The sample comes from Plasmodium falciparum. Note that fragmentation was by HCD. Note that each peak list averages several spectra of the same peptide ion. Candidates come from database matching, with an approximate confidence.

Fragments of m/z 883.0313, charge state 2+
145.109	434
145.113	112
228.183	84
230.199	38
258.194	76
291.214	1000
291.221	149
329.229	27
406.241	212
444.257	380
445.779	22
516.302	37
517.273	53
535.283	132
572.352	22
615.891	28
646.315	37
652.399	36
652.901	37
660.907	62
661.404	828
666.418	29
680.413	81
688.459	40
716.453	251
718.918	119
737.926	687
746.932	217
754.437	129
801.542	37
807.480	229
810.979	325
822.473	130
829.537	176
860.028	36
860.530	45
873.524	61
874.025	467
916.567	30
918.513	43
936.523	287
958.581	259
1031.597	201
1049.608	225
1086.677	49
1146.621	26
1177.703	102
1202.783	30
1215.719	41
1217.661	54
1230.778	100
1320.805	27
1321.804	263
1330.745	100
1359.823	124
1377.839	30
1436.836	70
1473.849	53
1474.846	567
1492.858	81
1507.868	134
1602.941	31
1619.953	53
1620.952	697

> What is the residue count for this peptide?
The peptide has 10 residues.

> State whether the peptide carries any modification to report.
Yes. What should be reported: an iTRAQ 4-plex tag on the N-terminus, an iTRAQ 4-plex tag on K4, an iTRAQ 4-plex tag on K7 and an iTRAQ 4-plex tag on K10.

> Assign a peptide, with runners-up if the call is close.
(itraq4)-LADK(itraq4)IEK(itraq4)EDK(itraq4)
Est. probability: 0.99

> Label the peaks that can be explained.
y1 +K(itraq4) = 291.21, y2 +D = 406.24, y3 +E = 535.28, y4 +K(itraq4) = 807.48, y5 +E = 936.52, y6 +I = 1049.61, y7 +K(itraq4) = 1321.80, y7^2+ = 661.40, y8 +D = 1436.84, y8^2+ = 718.92, y9 +A = 1507.87, y9^2+ = 754.44, b1 +(itraq4)-L = 258.19, b2 +A = 329.23, b3 +D = 444.26, b4 +K(itraq4) = 716.45, b5 +I = 829.54, b6 +E = 958.58, b7 +K(itraq4) = 1230.78, b7^2+ = 615.89, b8 +E = 1359.82, b8^2+ = 680.41, b9 +D = 1474.85, b9^2+ = 737.93, y3-H2O = 517.27, y5-H2O = 918.51, y6-H2O = 1031.60, y6-H2O^2+ = 516.30, y7-H2O^2+ = 652.40, a1 = 230.20, a4 = 688.46, a5 = 801.54, a7 = 1202.78, parent-H2O^2+ = 874.03, ADK(itraq4)I internal = 572.35, EK(itraq4)ED internal = 646.32, tag ion = 145.11, y7-H2O^2+ isotope = 652.90

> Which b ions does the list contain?
b1, b2, b3, b4, b5, b6, b7, b8 and b9.

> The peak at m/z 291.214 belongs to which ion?
The peak at m/z 291.214 is the ion y1, which here means the last residue (K), charge 1+.

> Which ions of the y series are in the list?
y1, y2, y3, y4, y5, y6, y7, y8 and y9.